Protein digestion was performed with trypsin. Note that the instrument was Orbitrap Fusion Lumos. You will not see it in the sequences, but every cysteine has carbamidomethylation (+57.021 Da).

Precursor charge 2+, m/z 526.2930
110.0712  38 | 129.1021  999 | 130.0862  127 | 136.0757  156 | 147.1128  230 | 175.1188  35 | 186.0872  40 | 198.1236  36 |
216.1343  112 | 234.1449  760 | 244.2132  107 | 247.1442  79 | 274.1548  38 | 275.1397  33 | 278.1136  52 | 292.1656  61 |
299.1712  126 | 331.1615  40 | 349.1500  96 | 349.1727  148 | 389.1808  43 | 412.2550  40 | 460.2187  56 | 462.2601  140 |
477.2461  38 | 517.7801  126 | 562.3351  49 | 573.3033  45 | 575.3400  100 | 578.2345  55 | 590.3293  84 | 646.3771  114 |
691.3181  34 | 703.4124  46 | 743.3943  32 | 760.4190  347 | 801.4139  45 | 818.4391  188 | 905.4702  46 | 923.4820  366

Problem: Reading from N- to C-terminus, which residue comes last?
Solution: Lysine (K)

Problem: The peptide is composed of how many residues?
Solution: Residues: 9.

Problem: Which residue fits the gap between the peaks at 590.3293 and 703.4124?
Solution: The match is leucine or isoleucine (L/I): gap 113.0831, residue mass 113.0841.

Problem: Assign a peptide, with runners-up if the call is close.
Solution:
1. KYNALLDSK [99%]

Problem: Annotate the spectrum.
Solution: 147.1128 = y1 +K | 234.1449 = y2 +S | 349.1727 = y3 +D | 462.2601 = y4 +L | 575.3400 = y5 +L | 646.3771 = y6 +A | 760.4190 = y7 +N | 923.4820 = y8 +Y | 292.1656 = b2 +KY | 477.2461 = b4 +NA | 590.3293 = b5 +L | 703.4124 = b6 +L | 818.4391 = b7 +D | 905.4702 = b8 +S | 129.1021 = y1-H2O | 130.0862 = y1-NH3 | 216.1343 = y2-H2O | 331.1615 = y3-H2O | 743.3943 = y7-NH3 | 274.1548 = b2-H2O | 275.1397 = b2-NH3 | 389.1808 = b3-NH3 | 460.2187 = b4-NH3 | 573.3033 = b5-NH3 | 801.4139 = b7-NH3 | 562.3351 = a5 | 517.7801 = prec-NH3++ | 186.0872 = NA internal | 278.1136 = YN internal | 299.1712 = NAL internal | 349.1500 = YNA internal | 412.2550 = NALL internal | 136.0757 = immonium Y

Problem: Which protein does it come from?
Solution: Myosin heavy chain (EHI_110180, C4LU72), residues 1786 to 1794.

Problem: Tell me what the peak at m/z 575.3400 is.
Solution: m/z 575.3400 = y5; the last 5 residues (LLDSK), charge 1+.